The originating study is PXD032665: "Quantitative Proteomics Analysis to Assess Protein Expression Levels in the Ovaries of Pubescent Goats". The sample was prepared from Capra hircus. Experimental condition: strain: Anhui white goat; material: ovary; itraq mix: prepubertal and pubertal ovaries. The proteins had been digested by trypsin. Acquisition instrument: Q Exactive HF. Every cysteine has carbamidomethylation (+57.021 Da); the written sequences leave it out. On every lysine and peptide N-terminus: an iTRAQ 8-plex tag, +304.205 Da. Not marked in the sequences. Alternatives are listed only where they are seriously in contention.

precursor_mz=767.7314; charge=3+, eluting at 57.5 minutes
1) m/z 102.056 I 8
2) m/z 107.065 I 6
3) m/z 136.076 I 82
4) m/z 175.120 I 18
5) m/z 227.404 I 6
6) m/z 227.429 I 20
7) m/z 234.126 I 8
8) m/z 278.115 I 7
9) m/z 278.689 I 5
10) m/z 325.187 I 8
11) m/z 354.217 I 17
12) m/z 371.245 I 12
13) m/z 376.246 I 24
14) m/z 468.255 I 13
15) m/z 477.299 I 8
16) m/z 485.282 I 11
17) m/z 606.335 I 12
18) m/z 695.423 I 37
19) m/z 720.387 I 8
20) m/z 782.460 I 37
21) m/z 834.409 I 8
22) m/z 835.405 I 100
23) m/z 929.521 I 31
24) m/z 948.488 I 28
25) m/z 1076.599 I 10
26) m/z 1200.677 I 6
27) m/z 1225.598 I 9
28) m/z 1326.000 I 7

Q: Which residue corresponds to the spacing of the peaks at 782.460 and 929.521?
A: The gap comes to 147.061. The residue that fits is phenylalanine (F), residue mass 147.068.

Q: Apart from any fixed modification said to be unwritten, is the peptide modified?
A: No modifications to list.

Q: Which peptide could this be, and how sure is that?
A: ATENDIYNFFSPLNPVR
Confidence: 0.99

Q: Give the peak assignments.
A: 102.06 (imm(E)), 136.08 (imm(Y)), 175.12 (y1), 278.12 (int YN), 325.19 (int PLN), 354.22 (y3-NH3), 371.25 (y3), 376.25 (b1), 468.26 (y4-NH3), 477.30 (b2), 485.28 (y4), 606.34 (b3), 695.42 (y6), 720.39 (b4), 782.46 (y7), 835.41 (b5), 929.52 (y8), 948.49 (b6), 1076.60 (y9), 1225.60 (b8)

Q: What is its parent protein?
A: RRM domain-containing protein (A0A8C2NSE6), residues 300 to 316 (shared; other genes: 6).

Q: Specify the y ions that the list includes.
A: y1, y3, y4, y6, y7, y8 and y9.

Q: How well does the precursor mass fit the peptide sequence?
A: From the calculated m/z, 767.7321, an error of -0.9 ppm follows.

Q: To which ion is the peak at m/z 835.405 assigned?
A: Assignment for m/z 835.405: b5, i.e. the first 5 residues (ATEND), charge 1+.